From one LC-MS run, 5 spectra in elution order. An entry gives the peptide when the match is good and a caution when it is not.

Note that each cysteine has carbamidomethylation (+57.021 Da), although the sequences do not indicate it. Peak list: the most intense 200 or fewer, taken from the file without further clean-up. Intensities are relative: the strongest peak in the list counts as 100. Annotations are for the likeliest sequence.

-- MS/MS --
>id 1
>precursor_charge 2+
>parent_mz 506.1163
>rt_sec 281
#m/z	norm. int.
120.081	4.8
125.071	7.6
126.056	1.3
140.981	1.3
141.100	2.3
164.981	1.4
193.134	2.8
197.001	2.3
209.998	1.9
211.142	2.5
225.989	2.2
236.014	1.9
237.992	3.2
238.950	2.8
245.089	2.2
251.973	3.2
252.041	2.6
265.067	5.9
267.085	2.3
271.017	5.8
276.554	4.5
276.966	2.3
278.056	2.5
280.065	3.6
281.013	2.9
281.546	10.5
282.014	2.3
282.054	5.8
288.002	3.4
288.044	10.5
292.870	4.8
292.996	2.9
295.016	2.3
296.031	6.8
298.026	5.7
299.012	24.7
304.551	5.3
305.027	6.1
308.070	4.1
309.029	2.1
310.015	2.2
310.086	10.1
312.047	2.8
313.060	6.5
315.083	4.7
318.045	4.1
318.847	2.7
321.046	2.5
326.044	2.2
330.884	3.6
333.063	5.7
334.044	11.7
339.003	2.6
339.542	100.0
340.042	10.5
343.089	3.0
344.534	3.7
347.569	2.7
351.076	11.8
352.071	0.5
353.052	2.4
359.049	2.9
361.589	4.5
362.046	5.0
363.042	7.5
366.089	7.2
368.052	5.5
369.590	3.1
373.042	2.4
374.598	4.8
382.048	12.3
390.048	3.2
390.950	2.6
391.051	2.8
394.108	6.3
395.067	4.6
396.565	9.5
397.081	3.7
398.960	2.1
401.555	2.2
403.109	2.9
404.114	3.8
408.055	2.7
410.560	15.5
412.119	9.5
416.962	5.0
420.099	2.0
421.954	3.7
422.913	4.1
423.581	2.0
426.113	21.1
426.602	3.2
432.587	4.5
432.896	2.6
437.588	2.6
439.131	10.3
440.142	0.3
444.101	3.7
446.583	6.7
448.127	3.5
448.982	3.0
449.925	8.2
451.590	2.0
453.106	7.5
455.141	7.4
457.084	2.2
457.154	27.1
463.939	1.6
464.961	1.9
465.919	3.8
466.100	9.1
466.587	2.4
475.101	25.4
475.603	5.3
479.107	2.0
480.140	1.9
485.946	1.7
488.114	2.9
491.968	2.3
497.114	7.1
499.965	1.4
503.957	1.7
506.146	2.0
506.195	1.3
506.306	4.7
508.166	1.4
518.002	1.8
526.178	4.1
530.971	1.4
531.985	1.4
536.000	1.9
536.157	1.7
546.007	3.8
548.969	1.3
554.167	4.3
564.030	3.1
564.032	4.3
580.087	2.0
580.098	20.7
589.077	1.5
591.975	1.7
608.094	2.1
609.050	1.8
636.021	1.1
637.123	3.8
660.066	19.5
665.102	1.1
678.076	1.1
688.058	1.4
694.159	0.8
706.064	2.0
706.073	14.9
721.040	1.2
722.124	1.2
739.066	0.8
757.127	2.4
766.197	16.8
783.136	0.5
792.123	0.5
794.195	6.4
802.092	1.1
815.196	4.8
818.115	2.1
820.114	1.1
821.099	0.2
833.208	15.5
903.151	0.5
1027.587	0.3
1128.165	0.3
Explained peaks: no assignments
Candidate: none found

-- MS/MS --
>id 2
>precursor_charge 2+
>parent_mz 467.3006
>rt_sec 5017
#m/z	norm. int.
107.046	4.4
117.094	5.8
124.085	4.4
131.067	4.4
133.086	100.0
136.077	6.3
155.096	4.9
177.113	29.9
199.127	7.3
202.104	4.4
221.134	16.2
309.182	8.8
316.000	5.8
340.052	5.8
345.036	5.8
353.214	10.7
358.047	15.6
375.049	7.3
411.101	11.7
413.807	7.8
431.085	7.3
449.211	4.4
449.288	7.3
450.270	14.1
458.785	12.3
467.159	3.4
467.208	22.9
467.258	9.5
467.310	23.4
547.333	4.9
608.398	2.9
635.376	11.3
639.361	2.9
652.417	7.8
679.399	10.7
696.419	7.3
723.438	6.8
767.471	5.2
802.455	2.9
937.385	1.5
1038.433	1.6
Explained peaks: no assignments
Candidate: unknown

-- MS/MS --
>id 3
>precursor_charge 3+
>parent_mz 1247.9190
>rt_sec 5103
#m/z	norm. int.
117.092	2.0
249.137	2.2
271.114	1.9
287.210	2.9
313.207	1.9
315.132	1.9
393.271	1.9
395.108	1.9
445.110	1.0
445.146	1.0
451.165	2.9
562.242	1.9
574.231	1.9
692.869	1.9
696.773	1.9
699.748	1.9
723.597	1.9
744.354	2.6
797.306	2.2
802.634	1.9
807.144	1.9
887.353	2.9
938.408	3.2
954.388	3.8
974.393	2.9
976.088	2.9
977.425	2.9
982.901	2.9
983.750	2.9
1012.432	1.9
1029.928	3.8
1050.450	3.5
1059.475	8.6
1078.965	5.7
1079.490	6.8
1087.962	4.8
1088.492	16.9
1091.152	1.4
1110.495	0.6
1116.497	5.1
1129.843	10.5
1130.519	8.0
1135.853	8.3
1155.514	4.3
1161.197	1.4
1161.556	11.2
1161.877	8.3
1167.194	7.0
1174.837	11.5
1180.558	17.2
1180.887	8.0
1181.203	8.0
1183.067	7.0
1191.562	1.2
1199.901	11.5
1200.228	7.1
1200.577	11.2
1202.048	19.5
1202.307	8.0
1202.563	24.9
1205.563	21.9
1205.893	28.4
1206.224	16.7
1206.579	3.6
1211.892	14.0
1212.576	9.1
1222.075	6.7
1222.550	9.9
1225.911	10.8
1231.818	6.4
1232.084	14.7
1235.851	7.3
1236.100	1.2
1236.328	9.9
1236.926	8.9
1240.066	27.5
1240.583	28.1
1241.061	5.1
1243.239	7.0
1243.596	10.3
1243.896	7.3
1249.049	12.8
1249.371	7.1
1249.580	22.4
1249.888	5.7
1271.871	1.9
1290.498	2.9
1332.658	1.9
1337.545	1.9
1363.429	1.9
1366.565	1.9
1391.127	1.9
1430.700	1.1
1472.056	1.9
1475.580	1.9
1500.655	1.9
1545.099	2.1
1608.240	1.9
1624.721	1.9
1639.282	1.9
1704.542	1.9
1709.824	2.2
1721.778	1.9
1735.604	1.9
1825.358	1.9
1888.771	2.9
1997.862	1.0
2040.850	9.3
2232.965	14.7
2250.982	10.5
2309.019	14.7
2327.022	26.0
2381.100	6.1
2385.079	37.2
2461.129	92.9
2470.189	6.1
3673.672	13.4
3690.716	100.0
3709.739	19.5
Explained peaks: no assignments
Candidate: unassigned

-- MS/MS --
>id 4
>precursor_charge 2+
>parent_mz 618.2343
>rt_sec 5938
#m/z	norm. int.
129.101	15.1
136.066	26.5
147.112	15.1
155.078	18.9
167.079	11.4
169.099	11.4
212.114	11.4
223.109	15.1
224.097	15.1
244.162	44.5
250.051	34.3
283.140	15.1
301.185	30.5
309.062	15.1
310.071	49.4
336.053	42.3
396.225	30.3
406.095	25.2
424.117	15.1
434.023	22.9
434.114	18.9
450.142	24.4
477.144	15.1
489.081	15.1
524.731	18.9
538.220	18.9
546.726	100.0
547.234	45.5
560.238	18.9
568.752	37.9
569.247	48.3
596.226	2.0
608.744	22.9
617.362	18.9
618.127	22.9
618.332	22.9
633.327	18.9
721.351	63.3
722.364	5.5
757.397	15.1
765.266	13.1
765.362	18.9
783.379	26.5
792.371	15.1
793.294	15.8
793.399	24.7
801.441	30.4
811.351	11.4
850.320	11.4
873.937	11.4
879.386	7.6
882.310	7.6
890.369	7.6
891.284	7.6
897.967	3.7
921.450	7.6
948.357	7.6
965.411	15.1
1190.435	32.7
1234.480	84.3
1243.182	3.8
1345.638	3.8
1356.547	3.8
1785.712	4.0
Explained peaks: no assignments
Candidate: unknown

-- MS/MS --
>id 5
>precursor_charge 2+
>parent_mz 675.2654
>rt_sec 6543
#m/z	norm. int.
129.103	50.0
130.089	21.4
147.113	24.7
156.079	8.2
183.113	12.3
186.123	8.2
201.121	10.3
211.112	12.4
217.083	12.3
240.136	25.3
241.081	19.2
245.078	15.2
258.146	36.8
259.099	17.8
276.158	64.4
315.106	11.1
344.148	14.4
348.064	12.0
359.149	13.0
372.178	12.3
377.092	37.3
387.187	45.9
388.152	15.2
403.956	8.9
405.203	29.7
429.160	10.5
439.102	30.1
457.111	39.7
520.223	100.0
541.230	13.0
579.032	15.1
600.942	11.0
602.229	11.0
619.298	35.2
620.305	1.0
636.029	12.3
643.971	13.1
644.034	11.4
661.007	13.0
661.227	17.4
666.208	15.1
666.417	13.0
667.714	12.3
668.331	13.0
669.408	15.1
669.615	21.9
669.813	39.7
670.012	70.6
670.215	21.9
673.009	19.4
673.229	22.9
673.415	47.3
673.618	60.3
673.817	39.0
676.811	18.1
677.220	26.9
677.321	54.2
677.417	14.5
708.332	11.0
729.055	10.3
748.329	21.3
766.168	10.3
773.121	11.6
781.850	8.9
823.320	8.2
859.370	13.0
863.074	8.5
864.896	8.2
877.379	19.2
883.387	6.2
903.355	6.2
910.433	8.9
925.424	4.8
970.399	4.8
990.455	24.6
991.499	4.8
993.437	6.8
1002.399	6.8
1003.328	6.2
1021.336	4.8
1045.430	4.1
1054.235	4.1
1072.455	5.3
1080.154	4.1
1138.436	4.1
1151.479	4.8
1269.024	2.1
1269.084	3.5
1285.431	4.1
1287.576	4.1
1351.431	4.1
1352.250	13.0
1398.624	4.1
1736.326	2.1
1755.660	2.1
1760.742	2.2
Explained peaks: no assignments
Candidate: no confident match

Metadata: Conditions of this sample: organism: Physcomitrella patens. The digestion used trypsin. Data were collected on TripleTOF 5600.